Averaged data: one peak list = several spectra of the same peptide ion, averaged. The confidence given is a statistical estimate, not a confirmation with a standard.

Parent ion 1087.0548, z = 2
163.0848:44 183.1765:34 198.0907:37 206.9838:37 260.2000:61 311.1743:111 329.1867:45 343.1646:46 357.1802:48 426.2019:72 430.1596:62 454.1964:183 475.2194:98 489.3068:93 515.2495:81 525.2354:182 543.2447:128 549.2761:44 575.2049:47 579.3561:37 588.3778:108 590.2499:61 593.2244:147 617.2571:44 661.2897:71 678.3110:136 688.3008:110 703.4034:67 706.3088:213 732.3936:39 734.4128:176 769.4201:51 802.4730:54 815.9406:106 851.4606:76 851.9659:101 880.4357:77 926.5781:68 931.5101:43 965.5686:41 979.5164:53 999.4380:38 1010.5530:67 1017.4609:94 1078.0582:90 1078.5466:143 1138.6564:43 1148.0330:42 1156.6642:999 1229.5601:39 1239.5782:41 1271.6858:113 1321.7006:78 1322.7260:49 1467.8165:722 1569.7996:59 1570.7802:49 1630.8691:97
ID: EGGIDAYPVDPKEVDVTQLK
P(correct): 0.99
Mods: none | Theoretical neutral mass: 2172.0950 Da | Matched intensity: 74% | Protein: D-alanine--D-alanine ligase B (ddlB, P07862) | Order not shown by the fragments: E1-I4, P8-V9, P11-K12, T17-Q18, L19-K20
Labelled peaks: 260.20: y2 | 329.19: a4 | 343.16: internal GGID | 357.18: b4 | 454.20: b5-H2O | 475.22: internal YPVD | 489.31: y4 | 515.25: a6 | 525.24: b6-H2O | 543.24: b6 | 588.38: y5 | 678.31: a7 | 688.30: b7-H2O | 703.40: y6 | 706.31: b7 | 734.41: y13++ | 802.47: y7 | 815.94: y14++ | 851.46: y15++ | 851.97: y15++ isotope | 931.51: y8 | 999.44: b10-H2O | 1017.46: b10 | 1078.06: p-H2O++ | 1078.55: p-NH3++ | 1138.66: y10-H2O | 1156.66: y10 | 1271.69: y11 | 1467.82: y13 | 1630.87: y14

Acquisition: The sample was obtained from Escherichia coli. Frag. method: HCD.